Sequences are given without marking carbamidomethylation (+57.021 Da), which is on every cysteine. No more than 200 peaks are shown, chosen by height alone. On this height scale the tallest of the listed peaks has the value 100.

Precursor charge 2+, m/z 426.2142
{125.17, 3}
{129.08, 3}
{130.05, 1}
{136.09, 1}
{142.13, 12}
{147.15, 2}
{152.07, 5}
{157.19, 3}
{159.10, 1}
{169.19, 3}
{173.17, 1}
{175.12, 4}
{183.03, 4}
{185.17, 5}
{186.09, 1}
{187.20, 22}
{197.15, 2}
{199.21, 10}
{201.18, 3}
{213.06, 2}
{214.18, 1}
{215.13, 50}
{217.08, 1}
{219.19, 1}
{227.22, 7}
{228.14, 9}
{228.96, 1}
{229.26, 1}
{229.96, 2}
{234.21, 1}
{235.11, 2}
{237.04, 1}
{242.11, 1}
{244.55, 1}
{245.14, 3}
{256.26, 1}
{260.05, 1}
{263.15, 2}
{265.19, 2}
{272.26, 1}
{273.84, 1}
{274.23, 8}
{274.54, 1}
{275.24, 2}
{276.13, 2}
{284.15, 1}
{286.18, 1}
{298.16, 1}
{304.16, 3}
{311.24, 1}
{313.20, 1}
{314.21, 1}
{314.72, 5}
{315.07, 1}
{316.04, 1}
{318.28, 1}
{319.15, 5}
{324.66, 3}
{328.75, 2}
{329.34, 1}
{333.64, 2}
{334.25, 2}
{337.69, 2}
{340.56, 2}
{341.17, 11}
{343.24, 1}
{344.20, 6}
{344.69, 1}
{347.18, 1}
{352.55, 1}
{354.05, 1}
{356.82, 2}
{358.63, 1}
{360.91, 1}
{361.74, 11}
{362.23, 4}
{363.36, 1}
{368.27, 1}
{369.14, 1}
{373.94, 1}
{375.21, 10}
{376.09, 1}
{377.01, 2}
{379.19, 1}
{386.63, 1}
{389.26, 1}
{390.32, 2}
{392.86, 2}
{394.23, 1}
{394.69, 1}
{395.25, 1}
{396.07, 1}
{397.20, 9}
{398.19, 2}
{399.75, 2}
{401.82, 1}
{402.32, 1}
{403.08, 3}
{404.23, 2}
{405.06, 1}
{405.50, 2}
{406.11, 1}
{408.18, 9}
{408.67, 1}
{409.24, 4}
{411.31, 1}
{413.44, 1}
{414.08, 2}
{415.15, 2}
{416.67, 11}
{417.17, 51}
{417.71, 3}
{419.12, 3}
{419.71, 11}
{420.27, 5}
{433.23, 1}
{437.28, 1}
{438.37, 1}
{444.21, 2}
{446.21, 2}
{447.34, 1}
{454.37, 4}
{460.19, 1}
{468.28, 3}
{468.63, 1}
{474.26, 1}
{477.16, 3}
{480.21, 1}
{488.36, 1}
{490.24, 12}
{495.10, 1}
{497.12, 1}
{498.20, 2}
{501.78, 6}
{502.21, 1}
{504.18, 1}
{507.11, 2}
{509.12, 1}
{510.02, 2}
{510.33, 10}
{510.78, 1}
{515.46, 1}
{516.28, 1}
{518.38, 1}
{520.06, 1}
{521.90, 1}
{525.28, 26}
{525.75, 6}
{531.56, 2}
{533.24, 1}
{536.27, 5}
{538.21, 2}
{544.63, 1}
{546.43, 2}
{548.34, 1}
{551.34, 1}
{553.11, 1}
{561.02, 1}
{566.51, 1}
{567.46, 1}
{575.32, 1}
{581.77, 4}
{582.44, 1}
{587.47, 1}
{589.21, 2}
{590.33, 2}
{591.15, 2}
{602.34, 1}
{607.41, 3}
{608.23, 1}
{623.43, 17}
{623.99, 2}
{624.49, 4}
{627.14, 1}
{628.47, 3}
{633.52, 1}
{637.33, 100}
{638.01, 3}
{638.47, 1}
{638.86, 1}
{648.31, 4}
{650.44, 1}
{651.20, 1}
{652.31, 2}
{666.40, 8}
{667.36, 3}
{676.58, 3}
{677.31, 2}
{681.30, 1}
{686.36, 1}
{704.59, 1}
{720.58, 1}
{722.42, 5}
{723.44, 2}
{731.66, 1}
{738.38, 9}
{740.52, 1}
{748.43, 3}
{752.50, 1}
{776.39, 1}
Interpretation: LTFDAER (98%)
Modifications: none
Monoisotopic mass: 850.4185 Da
Mass error: -5.4 ppm
Bonds covered: 6 of 6
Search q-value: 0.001
Source protein: CCR4-NOT transcription complex subunit 1 (AB1Y20_001101, A0AB34KCL7)
Protein positions: 230-236
Species: Prymnesium parvum
Residues whose order the peaks leave open: none
Fragment assignments:
175.12	y1
304.16	y2
375.21	y3
490.24	y4
637.33	y5
738.38	y6
215.13	b2
362.23	b3
477.16	b4
344.20	b3-H2O
187.20	a2
417.17	parent-H2O^2+
363.36	b3 iso1
376.09	y3 iso1

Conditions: Origin (species): Prymnesium parvum. Recorded for this sample: strain: 12B1; material: lyophilized cell pellet; extract: tryptic peptides (urea/SDS lysate). The proteins were cleaved with trypsin. MS2 spectra: CID, acquired on Orbitrap Fusion. Fragments were measured at unit resolution, so match them within 0.5 m/z.